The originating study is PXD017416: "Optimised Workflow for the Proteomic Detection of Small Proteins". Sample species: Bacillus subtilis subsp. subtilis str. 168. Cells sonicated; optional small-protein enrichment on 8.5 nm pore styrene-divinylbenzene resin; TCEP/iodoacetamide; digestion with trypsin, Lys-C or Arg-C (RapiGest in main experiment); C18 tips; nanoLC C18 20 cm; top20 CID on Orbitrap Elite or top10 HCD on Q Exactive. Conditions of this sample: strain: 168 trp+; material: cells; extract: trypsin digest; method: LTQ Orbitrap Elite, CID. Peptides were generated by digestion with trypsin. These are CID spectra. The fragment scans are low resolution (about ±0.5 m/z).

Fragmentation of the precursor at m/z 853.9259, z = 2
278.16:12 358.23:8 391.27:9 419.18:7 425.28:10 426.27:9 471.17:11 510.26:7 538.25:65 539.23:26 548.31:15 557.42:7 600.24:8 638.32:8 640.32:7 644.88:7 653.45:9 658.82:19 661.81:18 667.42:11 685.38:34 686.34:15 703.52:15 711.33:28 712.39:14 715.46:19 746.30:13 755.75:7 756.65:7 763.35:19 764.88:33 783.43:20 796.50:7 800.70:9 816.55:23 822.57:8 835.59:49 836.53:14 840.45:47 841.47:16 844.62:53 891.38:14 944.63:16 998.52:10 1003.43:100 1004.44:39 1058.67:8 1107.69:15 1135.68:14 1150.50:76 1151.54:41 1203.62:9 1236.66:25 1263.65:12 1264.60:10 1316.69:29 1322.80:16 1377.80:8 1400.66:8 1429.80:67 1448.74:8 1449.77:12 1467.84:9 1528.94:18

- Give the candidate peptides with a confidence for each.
  DQNIEYKPSQIIVC(cam) [0.99]

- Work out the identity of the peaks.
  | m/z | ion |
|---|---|
| 278.16 | y2 |
| 358.23 | b3 |
| 391.27 | y3 |
| 471.17 | b4 |
| 538.25 | b9++ |
| 600.24 | b5 |
| 715.46 | b12++ |
| 746.30 | b6-NH3 |
| 763.35 | b6 |
| 764.88 | b13++ |
| 796.50 | y13++ |
| 816.55 | y7 |
| 844.62 | prec-H2O++ |
| 891.38 | b7 |
| 944.63 | y8 |
| 1058.67 | b9-NH3 |
| 1107.69 | y9 |
| 1203.62 | b10 |
| 1236.66 | y10 |
| 1316.69 | b11 |
| 1429.80 | b12 |
| 1528.94 | b13 |

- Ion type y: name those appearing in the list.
  y2, y3, y7, y8, y9, y10 and y13.